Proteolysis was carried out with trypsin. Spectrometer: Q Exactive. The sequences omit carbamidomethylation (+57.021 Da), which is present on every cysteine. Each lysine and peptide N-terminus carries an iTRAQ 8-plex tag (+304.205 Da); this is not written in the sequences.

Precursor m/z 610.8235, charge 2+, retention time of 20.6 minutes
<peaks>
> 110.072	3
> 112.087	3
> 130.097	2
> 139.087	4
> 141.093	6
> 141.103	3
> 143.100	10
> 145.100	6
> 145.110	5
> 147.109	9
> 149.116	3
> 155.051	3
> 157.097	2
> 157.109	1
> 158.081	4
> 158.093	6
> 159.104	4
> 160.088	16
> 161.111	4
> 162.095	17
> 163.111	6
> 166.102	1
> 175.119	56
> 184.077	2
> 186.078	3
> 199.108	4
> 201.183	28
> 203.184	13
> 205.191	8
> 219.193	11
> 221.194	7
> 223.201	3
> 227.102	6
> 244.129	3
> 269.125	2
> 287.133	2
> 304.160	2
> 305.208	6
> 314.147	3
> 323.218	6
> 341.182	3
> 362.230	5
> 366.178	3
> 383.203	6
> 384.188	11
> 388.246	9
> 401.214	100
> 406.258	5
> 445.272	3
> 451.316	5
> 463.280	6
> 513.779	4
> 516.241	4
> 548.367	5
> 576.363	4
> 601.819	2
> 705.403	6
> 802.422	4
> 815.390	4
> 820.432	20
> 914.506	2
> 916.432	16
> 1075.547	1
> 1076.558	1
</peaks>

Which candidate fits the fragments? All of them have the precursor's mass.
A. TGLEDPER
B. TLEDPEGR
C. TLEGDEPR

A; TGLEDPER.

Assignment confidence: secure, 99%
Assignments: [(175.119, "y1"), (304.160, "y2"), (401.214, "y3"), (516.241, "y4"), (815.390, "y7"), (406.258, "b1"), (463.280, "b2"), (576.363, "b3"), (705.403, "b4"), (820.432, "b5"), (157.109, "y1-H2O"), (158.093, "y1-NH3"), (287.133, "y2-NH3"), (383.203, "y3-H2O"), (384.188, "y3-NH3"), (445.272, "b2-H2O"), (802.422, "b5-H2O"), (548.367, "a3"), (601.819, "parent-H2O 2+"), (199.108, "internal-PE-CO"), (227.102, "internal-PE"), (112.087, "imm R-NH3")]